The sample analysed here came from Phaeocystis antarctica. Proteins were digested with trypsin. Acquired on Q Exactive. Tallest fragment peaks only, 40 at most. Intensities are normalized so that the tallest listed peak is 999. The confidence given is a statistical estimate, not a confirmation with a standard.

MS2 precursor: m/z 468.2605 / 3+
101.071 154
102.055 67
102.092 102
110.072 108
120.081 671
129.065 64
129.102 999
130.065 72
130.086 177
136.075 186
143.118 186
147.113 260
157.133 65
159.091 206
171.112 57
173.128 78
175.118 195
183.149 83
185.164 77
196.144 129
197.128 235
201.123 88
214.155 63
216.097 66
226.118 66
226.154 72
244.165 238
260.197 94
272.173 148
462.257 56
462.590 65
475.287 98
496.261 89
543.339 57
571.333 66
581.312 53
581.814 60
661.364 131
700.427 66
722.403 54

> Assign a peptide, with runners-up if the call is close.
QLGLSDKWSQIK
Estimated confidence: confident

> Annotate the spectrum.
a1 = 101.07; y1-H2O = 129.10; y1-NH3 = 130.09; y1 = 147.11; immonium W = 159.09; a2 = 214.16; y2 = 260.20; parent-H2O+++ = 462.26; parent-NH3+++ = 462.59; y4 = 475.29; y8++ = 496.26; y10++ = 581.31; y10++ isotope = 581.81; y5 = 661.36

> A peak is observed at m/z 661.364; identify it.
m/z 661.364 = y5; the last 5 residues (WSQIK), charge 1+.

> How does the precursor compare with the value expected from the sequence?
Using the theoretical m/z of 468.2611, one obtains an error of -1.4 ppm.